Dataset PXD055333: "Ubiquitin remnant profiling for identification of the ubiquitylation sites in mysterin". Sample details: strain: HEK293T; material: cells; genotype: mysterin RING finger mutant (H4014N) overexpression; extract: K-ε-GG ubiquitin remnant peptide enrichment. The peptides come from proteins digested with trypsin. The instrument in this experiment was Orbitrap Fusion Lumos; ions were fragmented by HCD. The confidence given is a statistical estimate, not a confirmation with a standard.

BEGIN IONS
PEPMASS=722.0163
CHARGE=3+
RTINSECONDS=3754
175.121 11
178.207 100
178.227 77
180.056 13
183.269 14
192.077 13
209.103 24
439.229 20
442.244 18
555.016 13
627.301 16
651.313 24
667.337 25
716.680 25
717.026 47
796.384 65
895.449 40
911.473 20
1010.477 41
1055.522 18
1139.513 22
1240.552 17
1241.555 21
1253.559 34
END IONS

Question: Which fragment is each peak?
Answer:
| m/z | ion |
|---|---|
| 175.121 | y1 +R |
| 439.229 | y3 +TY |
| 667.337 | y5 +EV |
| 796.384 | y6 +E |
| 895.449 | y7 +V |
| 1010.477 | y8 +D |
| 1139.513 | y9 +E |
| 1253.559 | y10 +N |
| 209.103 | b2 +HA |
| 651.313 | b5 +AK(gg)E |
| 911.473 | b7 +LF |

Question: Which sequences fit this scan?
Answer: {"HAAK(gg)ELFNEDVEEVTYR": "99%"}

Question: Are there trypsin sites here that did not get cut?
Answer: No, none.

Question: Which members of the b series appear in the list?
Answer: b2, b5 and b7.

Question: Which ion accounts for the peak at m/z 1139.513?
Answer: Identity of m/z 1139.513: y9 - the last 9 residues (EDVEEVTYR), charge 1+.